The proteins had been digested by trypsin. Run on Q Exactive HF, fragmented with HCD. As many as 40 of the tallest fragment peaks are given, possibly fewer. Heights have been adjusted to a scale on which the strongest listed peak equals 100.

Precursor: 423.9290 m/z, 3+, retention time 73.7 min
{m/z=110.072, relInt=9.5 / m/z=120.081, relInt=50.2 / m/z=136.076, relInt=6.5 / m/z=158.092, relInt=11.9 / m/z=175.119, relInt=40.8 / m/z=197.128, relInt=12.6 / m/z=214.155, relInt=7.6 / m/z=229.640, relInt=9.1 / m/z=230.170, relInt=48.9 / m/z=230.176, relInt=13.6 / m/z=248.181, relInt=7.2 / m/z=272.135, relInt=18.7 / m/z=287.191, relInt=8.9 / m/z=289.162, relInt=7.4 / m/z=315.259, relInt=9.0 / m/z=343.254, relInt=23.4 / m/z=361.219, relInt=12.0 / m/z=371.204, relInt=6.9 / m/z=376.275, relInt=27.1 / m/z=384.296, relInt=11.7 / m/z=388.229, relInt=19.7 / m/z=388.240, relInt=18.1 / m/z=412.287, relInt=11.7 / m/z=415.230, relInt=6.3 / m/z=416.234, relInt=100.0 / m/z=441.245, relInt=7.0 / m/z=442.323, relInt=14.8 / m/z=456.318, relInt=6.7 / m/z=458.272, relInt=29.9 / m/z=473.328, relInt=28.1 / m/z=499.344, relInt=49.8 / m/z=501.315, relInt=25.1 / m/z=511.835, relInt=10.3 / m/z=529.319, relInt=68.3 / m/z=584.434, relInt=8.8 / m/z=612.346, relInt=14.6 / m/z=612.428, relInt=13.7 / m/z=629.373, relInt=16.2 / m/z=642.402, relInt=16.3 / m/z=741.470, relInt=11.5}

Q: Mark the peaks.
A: 158.092 (y1-NH3) | 175.119 (y1) | 229.640 (y4(2+)) | 230.170 (cleaved tag) | 315.259 (a1) | 343.254 (b1) | 361.219 (y3) | 441.245 (y4-NH3) | 442.323 (b2) | 458.272 (y4) | 499.344 (b3) | 584.434 (a4) | 612.428 (b4) | 741.470 (b5)

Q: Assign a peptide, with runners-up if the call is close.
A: (tmt)-LVGLEAPSVR [99%]

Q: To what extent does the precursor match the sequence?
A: Against the calculated m/z of 423.9291, the error is -0.3 ppm.

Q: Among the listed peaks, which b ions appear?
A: b1, b2, b3, b4 and b5.

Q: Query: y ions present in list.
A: y1, y3 and y4.